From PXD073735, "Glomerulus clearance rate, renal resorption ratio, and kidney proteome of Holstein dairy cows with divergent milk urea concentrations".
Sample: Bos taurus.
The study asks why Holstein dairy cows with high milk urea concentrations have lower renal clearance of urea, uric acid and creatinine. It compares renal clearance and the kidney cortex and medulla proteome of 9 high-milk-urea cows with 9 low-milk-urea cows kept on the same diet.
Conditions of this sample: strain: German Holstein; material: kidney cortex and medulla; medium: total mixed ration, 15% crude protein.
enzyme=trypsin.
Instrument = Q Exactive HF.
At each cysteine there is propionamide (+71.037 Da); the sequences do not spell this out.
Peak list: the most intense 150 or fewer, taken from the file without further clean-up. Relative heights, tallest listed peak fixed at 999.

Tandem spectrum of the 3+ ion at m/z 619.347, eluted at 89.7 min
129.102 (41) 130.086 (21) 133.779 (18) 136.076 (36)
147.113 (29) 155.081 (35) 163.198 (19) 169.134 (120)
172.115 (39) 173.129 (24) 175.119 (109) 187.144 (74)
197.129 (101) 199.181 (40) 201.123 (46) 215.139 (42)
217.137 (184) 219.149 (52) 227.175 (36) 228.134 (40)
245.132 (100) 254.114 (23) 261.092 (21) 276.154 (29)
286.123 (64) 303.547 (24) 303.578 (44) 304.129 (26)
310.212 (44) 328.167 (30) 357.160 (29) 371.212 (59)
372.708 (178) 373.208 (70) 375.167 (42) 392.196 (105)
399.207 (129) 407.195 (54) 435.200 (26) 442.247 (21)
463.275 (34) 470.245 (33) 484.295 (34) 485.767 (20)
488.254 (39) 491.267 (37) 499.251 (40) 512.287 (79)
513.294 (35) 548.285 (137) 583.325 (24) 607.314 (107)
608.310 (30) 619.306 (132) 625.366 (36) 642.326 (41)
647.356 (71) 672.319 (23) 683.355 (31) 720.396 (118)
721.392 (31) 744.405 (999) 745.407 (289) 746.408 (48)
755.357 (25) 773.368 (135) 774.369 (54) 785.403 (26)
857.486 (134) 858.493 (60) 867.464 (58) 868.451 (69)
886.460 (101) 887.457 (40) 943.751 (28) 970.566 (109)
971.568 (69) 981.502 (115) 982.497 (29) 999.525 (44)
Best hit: ITMAAPGMILLPVLMER
Match confidence: 99%
Mods: none
Molecular formula: C83H146N20O21S3
Explained intensity: 66%
Protein's organism: Bos taurus
Precursor neutral mass: 1855.019 Da
Residues the ladder does not order: I1-T2, M3-A4, P6-G7, M15-E16
Ions assigned:
mz,ion
155.081,int. PG
175.119,y1
187.144,a2
197.129,b2-H2O
199.181,int. IL-CO
215.139,b2
227.175,int. IL
261.092,int. ME
286.123,int. PGM
310.212,int. LPV
328.167,b3-H2O
357.160,int. APGM
372.708,y6(2+)
373.208,y6(2+) 13C
375.167,int. TMAA
399.207,b4-H2O
435.200,y3
470.245,b5-H2O
488.254,b5
512.287,int. PGMIL
513.294,int. PGMIL 13C
548.285,y4
642.326,b7
647.356,y5
720.396,y13(2+)
744.405,y6
745.407,y6 13C
746.408,y6 13C2
755.357,b8-H2O
773.368,b8
774.369,b8 13C
857.486,y7
858.493,y7 13C
868.451,b9-H2O
886.460,b9
887.457,b9 13C
970.566,y8
971.568,y8 13C
999.525,b10
Likely co-fragmented peptide: MIFVPSSLNFLSLMEK [z=3] - y1 147.113, b2 245.132, y2 276.154, b3 392.196, y3 407.195, b4 491.267, y5 607.314, y7 867.464, y8 981.502